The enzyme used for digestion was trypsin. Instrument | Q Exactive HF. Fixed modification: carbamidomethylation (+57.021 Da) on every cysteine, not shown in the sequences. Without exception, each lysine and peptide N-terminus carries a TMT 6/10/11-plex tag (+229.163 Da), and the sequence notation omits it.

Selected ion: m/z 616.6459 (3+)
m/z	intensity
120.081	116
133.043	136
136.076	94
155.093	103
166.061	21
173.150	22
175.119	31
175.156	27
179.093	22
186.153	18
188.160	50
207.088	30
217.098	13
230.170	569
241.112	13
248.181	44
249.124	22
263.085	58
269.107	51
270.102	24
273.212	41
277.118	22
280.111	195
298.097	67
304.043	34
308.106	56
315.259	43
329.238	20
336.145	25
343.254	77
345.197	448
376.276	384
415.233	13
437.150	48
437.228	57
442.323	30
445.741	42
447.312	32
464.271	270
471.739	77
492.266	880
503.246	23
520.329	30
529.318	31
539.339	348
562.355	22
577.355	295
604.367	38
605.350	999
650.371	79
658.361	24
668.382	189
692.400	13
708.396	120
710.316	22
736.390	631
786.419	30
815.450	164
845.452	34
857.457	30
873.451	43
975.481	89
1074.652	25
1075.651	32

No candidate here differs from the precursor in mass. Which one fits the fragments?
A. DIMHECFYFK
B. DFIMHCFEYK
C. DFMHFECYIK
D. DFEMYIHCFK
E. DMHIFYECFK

Best fit: B
Per candidate, the matched b and y ions number 2 for A, 11 for B, 3 for C, 3 for D and 5 for E.

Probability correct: 99%
Ions assigned: 605.350 b3; 492.266 b2; 736.390 b4; 230.170 tag ion; 345.197 b1; 376.276 y1; 539.339 y2; 577.355 a3; 464.271 a2; 280.111 internal-CF-28; 668.382 y3; 815.450 y4; 133.043 imm. C(cam); 708.396 a4; 120.081 imm. F; 136.076 imm. Y; 975.481 y5; 650.371 y3-18; 298.097 internal-HC; 437.228 b5^2; 308.106 internal-CF; 269.107 internal-MH; 437.150 internal-CFE; 873.451 b5; 845.452 a5; 270.102 internal-HC-28; 249.124 internal-FE-28; 277.118 internal-FE; 241.112 internal-MH-28